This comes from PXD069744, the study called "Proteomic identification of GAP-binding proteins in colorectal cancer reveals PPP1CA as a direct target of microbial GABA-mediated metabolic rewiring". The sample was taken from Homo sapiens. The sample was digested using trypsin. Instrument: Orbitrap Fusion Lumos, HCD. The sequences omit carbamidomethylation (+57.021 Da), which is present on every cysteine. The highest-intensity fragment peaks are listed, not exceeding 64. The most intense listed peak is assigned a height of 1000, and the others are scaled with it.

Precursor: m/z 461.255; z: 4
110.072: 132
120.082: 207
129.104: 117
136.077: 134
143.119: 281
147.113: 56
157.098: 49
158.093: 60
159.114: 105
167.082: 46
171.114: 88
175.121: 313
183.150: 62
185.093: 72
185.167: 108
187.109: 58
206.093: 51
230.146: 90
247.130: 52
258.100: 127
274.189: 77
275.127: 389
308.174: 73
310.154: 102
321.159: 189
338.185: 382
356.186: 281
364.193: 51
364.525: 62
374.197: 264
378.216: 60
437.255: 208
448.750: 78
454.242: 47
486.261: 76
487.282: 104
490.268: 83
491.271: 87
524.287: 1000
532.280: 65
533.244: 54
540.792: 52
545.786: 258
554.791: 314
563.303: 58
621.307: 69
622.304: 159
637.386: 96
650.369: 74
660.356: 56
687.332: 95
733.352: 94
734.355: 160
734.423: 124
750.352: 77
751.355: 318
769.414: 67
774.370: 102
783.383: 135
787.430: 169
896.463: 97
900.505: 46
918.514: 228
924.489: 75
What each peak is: 110.07 (imm. H), 136.08 (imm. Y), 157.10 (PS-28 internal), 158.09 (y1-17), 159.11 (SV-28 internal), 167.08 (PS-18 internal), 175.12 (y1), 185.09 (PS internal), 187.11 (SV internal), 247.13 (a2), 275.13 (b2), 308.17 (b5^2), 310.15 (TAH internal), 321.16 (y2-17), 338.19 (y2), 356.19 (b3-18), 374.20 (b3), 437.26 (y3), 487.28 (b4), 490.27 (y13^3), 524.29 (y4), 545.79 (b10-18^2), 554.79 (b10^2), 734.42 (y6), 769.41 (b7-18), 787.43 (b7), 900.51 (y8-18), 918.51 (y8), 924.49 (b8)
Peptide: HHVLQTAHPSPLSVYR (confident, 99%)
Calculated mass: 1840.9696 Da
Explained intensity: 61%
Bond coverage: 11 of 15
Protein: Uracil-DNA glycosylase (UNG, P13051)
Residues: 270-285
Taxon: Homo sapiens
Residues the ladder does not order: T6-A7, P9-S10, P11-L12